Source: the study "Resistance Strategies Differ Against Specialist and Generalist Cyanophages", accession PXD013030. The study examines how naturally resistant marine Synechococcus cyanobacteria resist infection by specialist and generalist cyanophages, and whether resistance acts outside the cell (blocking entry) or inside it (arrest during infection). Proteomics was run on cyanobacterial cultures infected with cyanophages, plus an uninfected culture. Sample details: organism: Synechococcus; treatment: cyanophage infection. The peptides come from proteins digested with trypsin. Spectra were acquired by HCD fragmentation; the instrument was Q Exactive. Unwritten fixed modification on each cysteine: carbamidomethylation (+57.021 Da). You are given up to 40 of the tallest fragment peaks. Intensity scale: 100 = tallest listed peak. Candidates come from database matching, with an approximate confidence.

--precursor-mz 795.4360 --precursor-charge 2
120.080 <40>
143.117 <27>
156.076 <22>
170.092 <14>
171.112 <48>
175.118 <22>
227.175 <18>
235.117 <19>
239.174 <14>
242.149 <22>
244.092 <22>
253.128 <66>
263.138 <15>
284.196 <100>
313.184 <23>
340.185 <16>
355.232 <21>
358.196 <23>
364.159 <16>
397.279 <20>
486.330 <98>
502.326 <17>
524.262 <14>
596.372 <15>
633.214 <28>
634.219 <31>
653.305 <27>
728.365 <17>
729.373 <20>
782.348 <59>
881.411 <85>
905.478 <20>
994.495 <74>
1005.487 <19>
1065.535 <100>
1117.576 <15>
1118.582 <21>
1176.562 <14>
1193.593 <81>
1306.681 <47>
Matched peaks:
ion	m/z
y9	1065.535
b3	284.196
y7	881.411
y10	1193.593
y8	994.495
y6	782.348
b2	171.112
y11	1306.681
imm F	120.080
y5	653.305
a2	143.117
LQA internal	313.184
LQ internal	242.149
y1	175.118
ILQ internal	355.232
b4	397.279
IL internal	227.175
b6	596.372
y10-NH3	1176.562
y4	524.262
ID: AVILQALVEEMFAR (99%)
Modified residues: none; Molecular formula: C72H120N18O20S; Error: -4.6 ppm; Matched intensity: 63%; Cleavages seen: 10 of 13; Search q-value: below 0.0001; Neutral mass: 1588.857 Da